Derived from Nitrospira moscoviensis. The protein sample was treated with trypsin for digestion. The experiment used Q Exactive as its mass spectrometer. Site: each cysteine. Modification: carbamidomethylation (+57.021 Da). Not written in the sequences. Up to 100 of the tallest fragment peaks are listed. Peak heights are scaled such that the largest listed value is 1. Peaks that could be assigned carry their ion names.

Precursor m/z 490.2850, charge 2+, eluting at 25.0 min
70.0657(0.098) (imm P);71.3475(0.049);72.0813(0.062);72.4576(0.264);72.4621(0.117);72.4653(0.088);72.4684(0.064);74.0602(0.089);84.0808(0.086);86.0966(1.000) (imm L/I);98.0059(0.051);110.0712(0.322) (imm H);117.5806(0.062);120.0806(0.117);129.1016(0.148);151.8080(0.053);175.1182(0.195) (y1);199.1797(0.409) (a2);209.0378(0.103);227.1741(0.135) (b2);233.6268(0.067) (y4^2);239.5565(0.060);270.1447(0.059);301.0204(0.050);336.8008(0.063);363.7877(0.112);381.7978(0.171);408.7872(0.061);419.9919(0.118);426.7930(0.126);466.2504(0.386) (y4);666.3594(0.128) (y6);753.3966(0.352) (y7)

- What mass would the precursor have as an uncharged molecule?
  It is 978.555 Da, since (m/z − 1.00728) × 2 gives that value.

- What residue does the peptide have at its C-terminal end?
  That is arginine (R).

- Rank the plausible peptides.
  LLSSLPGHR - 98%

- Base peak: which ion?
  The signal at m/z 86.0966 corresponds to imm L/I, namely the immonium ion of leucine or isoleucine.

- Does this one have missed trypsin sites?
  There are none.

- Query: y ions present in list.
  y1, y4, y6 and y7.